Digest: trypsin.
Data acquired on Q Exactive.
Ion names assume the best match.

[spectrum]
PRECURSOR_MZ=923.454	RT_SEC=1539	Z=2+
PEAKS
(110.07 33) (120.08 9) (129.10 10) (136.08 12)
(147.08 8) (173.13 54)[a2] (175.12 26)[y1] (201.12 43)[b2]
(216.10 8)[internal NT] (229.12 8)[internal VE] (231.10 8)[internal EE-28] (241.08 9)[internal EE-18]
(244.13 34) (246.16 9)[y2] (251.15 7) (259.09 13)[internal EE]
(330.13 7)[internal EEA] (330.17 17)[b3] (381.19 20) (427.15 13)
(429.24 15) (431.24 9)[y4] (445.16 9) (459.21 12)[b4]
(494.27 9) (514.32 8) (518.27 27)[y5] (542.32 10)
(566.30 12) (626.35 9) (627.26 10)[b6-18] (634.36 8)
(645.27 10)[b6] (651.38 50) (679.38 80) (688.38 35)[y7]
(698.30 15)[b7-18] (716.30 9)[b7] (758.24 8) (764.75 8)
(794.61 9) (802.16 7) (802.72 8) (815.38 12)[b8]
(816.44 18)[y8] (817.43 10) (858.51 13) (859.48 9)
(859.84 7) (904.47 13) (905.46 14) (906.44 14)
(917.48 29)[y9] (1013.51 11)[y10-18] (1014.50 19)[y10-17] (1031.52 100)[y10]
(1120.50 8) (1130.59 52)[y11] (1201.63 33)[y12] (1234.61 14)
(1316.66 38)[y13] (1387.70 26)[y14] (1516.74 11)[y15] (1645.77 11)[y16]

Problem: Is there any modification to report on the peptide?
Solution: No, none to report.

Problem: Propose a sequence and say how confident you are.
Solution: TVEEADAVNTQGLSNAAR, firm